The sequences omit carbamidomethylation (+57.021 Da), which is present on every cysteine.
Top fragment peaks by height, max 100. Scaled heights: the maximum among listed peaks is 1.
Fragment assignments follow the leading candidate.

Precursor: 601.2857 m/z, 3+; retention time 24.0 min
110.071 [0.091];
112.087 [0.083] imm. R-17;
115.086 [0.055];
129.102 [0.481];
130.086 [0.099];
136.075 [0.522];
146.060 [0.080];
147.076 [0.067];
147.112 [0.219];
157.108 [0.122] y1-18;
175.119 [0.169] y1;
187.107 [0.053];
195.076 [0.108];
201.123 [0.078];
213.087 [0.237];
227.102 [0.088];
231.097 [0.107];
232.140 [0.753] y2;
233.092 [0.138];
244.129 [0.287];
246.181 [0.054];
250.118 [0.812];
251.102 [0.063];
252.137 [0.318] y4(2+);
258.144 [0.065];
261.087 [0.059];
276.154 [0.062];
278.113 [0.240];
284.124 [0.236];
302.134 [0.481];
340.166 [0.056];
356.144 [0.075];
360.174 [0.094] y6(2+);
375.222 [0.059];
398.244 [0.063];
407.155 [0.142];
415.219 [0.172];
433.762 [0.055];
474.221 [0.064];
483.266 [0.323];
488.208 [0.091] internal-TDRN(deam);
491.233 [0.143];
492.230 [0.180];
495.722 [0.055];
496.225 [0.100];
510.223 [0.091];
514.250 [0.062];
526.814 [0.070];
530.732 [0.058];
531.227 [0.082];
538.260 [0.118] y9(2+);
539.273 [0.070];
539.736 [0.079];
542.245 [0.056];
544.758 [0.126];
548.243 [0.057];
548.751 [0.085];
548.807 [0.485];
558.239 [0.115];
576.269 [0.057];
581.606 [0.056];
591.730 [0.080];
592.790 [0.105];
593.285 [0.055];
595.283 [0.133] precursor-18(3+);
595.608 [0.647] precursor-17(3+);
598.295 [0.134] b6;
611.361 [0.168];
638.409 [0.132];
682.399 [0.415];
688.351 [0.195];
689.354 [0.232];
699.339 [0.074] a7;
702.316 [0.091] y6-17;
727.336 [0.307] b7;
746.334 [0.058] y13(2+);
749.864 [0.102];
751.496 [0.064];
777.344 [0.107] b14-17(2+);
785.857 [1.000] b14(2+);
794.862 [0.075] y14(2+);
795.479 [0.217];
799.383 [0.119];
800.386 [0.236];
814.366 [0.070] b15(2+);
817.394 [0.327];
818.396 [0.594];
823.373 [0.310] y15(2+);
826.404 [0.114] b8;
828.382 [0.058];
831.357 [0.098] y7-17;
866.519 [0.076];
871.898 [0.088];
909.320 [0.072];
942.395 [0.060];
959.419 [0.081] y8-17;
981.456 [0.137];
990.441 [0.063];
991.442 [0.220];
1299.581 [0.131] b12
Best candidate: RGPSAEEVQETDRN(deam)GR
Est. probability: 0.99
Formula: C70H116N26O30
Bond coverage: 10 of 15
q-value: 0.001
Protein: Ankyrin repeat domain 33B (ANKRD33B, E1BQ20)
Taxon: Bos taurus
Order taken from the database: S4-E6, Q9-E10, T11-D12, R13-N14

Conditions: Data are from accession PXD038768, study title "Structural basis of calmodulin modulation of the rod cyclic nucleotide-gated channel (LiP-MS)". Sample organism: Bos taurus. Experimental condition: material: rod outer segment membranes. Digested with trypsin. Instrument: Orbitrap Exploris 480 (fragmentation by HCD).